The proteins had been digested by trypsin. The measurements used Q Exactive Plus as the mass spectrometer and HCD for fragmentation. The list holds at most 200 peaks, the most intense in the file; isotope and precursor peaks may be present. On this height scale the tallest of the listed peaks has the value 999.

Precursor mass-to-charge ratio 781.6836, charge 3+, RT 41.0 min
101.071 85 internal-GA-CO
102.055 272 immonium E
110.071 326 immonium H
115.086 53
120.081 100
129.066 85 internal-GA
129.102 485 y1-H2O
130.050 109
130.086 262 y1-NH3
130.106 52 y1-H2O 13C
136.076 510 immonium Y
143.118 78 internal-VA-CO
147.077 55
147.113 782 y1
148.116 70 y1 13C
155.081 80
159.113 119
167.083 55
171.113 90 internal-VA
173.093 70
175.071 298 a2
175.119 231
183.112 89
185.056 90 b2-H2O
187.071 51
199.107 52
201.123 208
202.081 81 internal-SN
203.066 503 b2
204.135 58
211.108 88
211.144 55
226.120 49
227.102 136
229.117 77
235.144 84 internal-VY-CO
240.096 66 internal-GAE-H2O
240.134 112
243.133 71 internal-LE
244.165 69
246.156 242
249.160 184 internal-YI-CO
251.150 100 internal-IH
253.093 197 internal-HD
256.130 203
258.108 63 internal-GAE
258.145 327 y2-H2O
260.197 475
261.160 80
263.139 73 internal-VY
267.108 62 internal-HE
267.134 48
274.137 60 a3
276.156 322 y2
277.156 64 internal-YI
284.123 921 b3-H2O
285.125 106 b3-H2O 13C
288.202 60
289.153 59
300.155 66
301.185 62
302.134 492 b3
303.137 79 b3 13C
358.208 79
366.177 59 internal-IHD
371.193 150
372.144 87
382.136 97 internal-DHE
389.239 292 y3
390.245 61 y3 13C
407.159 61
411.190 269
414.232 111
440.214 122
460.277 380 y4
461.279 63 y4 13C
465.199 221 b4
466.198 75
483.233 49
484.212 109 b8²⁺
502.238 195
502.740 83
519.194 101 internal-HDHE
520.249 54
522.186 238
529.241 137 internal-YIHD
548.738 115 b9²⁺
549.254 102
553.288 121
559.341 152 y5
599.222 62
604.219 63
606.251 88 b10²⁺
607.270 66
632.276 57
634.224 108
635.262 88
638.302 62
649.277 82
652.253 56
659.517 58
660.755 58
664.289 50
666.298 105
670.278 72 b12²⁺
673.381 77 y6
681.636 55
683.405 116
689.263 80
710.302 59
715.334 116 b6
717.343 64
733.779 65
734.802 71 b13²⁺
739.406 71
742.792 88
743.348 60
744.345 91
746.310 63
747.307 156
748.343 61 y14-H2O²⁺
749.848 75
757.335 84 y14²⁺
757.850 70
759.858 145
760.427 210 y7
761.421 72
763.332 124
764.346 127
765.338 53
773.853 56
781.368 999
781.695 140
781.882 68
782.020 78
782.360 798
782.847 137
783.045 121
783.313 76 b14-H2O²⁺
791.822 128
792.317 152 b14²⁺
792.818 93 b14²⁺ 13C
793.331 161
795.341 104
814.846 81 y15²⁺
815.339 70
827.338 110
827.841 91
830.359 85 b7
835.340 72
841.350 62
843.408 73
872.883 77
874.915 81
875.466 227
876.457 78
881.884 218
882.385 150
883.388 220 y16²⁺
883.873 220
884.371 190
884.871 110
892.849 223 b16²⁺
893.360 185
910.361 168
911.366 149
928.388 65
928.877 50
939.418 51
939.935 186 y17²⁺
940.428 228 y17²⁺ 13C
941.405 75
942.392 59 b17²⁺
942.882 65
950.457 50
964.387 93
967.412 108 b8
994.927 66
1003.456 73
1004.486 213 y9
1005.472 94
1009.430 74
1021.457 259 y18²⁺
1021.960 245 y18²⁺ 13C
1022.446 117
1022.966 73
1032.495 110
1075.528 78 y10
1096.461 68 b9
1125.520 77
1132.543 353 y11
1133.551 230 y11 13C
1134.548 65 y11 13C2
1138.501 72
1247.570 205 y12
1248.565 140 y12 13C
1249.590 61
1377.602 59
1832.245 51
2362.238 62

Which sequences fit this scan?
DSVYIHDHEN(+0.98)GAEDSNVALEK
Conf.: near certain

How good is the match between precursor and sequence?
The mass error is -0.4 ppm, as the calculated m/z is 781.6839.